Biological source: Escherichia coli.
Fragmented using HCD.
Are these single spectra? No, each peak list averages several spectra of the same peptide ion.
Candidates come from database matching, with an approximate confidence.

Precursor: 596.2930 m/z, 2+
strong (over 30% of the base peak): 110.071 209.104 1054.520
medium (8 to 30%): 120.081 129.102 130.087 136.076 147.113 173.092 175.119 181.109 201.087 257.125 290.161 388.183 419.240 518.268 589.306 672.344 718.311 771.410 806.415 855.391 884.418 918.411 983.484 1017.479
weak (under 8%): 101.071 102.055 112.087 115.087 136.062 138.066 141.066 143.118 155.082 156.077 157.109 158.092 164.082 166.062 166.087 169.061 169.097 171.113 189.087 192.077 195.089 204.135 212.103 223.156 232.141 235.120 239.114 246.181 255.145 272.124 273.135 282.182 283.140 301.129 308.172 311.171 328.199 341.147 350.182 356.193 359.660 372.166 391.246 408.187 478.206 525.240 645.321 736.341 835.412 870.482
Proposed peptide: AN[Deamidated]AVVM[Oxidation]ATGGAGR (strong, 90%)
Modifications: deamidation on N2 and oxidation on M6 | Cleavages seen: 6 of 12 | Protein: Fumarate reductase flavoprotein subunit (frdA, P00363) | Species: Escherichia coli
Fragment matches:
- 112.087: Imm-R-NH3
- 157.109: y1-H2O
- 158.092: y1-NH3
- 169.061: b2-H2O
- 175.119: y1
- 232.141: y2
- 518.268: y6
- 589.306: y7
- 672.344: y8-CH4SO
- 736.341: y8
- 771.410: y9-CH4SO
- 835.412: y9
- 870.482: y10-CH4SO